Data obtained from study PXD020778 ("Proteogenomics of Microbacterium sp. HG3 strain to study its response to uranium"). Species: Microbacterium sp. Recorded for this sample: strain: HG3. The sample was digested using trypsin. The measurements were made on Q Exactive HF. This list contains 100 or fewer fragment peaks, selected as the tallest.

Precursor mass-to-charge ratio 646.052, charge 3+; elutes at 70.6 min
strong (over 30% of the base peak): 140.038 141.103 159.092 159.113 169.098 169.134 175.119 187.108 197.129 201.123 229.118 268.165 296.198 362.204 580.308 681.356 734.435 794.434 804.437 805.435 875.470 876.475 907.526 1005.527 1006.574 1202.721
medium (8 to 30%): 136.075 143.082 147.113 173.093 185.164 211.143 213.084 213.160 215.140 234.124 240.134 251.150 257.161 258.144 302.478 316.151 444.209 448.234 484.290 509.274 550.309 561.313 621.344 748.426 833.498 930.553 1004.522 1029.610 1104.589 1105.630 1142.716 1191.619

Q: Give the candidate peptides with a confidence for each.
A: LHKGNIAPVVLLTAFSQK
Confidence in the match: 99%
Alternatives: none in contention

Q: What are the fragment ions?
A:
- 681.356: y_6
- 794.434: y_7
- 734.435: b_7
- 268.165: APV internal
- 907.526: y_8
- 580.308: y_5
- 296.198: PVV internal
- 362.204: y_3
- 1202.721: y_11
- 251.150: b_2
- 930.553: b_9
- 147.113: y_1
- 1029.610: b_10
- 509.274: y_4
- 258.144: y_2-NH3
- 173.093: y_3-NH3 2+
- 1142.716: b_11
- 550.309: b_5
- 257.161: y_2-H2O
Likely co-fragmented peptide: VSVEAGSVLSWR (2+), giving y_1 175.119, b_2 187.108, y_3 448.234, y_4 561.313, y_7 804.437, y_8 875.470, y_9 1004.522